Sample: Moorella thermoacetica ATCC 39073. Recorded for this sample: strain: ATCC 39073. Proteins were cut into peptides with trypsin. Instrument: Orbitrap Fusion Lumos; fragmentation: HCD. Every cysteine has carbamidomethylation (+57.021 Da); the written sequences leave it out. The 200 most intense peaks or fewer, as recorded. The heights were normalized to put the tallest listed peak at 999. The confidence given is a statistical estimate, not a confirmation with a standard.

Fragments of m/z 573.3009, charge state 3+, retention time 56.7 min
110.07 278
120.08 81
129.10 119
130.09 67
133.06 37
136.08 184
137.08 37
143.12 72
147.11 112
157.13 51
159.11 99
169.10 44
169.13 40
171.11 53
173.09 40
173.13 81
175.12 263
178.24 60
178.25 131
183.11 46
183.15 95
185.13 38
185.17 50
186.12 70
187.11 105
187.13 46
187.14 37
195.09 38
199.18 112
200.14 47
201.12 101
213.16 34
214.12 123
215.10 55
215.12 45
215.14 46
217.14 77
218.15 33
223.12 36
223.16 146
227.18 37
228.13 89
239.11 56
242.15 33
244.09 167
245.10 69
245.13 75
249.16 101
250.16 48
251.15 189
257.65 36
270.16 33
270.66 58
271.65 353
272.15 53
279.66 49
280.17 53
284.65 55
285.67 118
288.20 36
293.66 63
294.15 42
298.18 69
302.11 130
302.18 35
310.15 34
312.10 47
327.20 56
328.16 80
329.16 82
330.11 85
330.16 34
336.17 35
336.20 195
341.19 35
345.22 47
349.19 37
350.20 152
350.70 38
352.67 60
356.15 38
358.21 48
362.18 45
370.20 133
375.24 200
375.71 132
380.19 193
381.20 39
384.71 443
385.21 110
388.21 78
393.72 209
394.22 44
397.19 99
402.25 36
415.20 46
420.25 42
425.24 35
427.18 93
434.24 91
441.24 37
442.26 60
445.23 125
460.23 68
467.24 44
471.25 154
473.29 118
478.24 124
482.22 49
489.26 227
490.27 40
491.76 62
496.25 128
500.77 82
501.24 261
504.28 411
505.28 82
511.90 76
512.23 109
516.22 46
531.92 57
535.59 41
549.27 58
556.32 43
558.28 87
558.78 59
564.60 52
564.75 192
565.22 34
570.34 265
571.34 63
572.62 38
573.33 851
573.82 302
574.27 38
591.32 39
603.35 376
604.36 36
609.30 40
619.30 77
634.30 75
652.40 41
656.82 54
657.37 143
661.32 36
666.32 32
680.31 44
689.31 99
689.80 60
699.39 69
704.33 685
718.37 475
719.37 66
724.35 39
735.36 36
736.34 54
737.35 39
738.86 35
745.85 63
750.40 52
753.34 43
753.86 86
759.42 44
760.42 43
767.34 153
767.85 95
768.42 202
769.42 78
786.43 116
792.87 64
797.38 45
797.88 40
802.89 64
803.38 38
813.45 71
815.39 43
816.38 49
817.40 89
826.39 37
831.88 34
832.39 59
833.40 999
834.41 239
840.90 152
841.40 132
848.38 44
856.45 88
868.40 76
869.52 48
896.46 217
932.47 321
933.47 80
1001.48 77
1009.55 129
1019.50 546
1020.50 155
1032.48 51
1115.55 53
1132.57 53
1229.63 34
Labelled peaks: 175.12 is y1+; 288.20 is y2+; 375.24 is y3+; 504.28 is y4+; 603.35 is y5+; 302.18 is y5++; 718.37 is y6+; 833.40 is y7+; 932.47 is y8+; 1019.50 is y9+; 1229.63 is y11+; 251.15 is b2+; 388.21 is b3+; 489.26 is b4+; 245.13 is b4++; 293.66 is b5++; 699.39 is b6+; 350.20 is b6++; 786.43 is b7+; 393.72 is b7++; 500.77 is b9++; 1115.55 is b10+; 558.28 is b10++; 358.21 is y3-NH3+; 815.39 is y7-H2O+; 816.38 is y7-NH3+; 1001.48 is y9-H2O+; 370.20 is b3-H2O+; 471.25 is b4-H2O+; 284.65 is b5-H2O++; 341.19 is b6-H2O++; 768.42 is b7-H2O+; 384.71 is b7-H2O++; 434.24 is b8-H2O++; 491.76 is b9-H2O++; 549.27 is b10-H2O++; 223.16 is a2+; 159.11 is internal-SV-CO; 169.10 is internal-SV-H2O; 173.13 is internal-LS-CO; 183.11 is internal-LS-H2O; 187.11 is internal-SV; 201.12 is internal-LS; 215.10 is internal-VD; 239.11 is internal-HT; 280.17 is internal-PLS-H2O; 298.18 is internal-PLS; 336.17 is internal-HTP; 110.07 is imm(H); 350.70 is b6++ isotope; 385.21 is b7-H2O++ isotope; 394.22 is b7++ isotope; 505.28 is y4+ isotope; 558.78 is b10++ isotope; 604.36 is y5+ isotope; 719.37 is y6+ isotope; 769.42 is b7-H2O+ isotope; 834.41 is y7+ isotope; 1020.50 is y9+ isotope
Suggested sequence: HLHTPLSVDDVESLR (prob. 99%)
Chemical formula: C74H120N22O25; Monoisotopic mass: 1716.8795 Da; Precursor error: +0.8 ppm; Explained intensity: 42%; Backbone bonds with an ion: 13 of 14; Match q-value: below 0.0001; Observed mass: 1716.881 Da; Order not fixed by the main ion series: H1-L2